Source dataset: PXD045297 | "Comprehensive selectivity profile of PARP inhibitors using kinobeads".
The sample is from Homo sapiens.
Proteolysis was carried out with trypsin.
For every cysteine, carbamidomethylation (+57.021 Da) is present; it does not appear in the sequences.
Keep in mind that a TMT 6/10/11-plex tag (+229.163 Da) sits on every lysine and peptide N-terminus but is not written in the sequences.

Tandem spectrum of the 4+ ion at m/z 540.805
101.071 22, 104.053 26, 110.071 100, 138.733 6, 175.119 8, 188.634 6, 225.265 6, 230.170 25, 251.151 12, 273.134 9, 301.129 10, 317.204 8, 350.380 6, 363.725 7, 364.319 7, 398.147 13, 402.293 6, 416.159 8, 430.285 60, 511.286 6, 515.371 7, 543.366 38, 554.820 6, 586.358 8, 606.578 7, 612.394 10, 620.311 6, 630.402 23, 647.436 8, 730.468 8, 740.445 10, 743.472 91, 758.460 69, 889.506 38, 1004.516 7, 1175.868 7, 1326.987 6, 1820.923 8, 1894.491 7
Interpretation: SLLSQMLHYDPNKR
How sure: near certain, 99%
Source protein: Cyclin-dependent kinase 2 (CDK2, P24941) | Protein positions: 261-274 | Organism: Homo sapiens | Order not shown by the fragments: L7-H8, Y9-D10, P11-K13
Assigned peaks:
101.071,imm. Q
104.053,imm. M
110.071,imm. H
175.119,y1
230.170,intact tag
251.151,LH internal
273.134,HY-CO internal
301.129,HY internal
317.204,b1
363.725,y4-NH3++
402.293,a2
416.159,HYD internal
430.285,b2
511.286,y6++
515.371,a3
543.366,b3
612.394,b4-H2O
630.402,b4
730.468,a5
740.445,b5-H2O
743.472,y4
758.460,b5
889.506,b6